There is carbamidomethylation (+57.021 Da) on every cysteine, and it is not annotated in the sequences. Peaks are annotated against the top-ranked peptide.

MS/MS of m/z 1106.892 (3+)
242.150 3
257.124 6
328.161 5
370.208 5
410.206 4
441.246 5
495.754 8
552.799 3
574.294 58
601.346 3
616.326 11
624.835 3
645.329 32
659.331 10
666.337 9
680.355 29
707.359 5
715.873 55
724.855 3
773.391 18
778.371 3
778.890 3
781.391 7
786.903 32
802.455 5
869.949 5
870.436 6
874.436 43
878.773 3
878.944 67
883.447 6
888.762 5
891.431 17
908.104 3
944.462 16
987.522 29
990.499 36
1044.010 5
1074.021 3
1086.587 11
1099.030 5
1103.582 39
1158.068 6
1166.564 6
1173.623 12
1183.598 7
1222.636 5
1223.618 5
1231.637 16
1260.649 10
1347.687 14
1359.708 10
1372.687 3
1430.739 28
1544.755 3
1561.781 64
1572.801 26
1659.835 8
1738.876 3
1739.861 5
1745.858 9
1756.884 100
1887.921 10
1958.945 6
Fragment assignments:
574.294 y5
645.329 y6
773.391 y7
874.436 y8
987.522 y9
1086.587 y10
1173.623 y11
1260.649 y12
1347.687 y13
1572.801 y15
786.903 y15^2
1659.835 y16
1756.884 y17
878.944 y17^2
1887.921 y18
944.462 y18^2
1958.945 y19
1044.010 y20^2
891.431 b8
990.499 b9
495.754 b9^2
1103.582 b10
1231.637 b11
616.326 b11^2
1359.708 b12
680.355 b12^2
1430.739 b13
715.873 b13^2
1561.781 b14
781.391 b14^2
1745.858 b16
1372.687 b26^2
1738.876 y17-H2O
1739.861 y17-NH3
869.949 y17-H2O^2
870.436 y17-NH3^2
1099.030 y21-H2O^2
707.359 b13-NH3^2
1544.755 b14-NH3
242.150 internal IQ
257.124 internal QQ
328.161 internal QQA
370.208 internal IQQ
410.206 internal PSPQ
441.246 internal IQQA
Best candidate: LPNHDTNVVIQQAMPSPQSSSVITQAPSTNR as its M+1 isotope
Conf.: 90%
Modifications: none | Share of listed intensity explained: 91% | Cleavages seen: 18 of 30 | From protein: Cyclic AMP-responsive element-binding protein 5 (CREB5, Q02930) | Observed mass: 3317.654 Da (M+1 peak)

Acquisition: The sample comes from Homo sapiens. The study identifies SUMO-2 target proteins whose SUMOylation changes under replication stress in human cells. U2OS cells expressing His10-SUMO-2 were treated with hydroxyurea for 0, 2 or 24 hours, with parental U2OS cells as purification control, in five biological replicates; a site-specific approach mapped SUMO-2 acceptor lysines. Recorded for this sample: strain: U2OS; treatment: untreated; time: 0 h; extract: His10-SUMO-2 conjugate purification (denaturing). For digestion, trypsin was used. MS/MS fragmentation: HCD.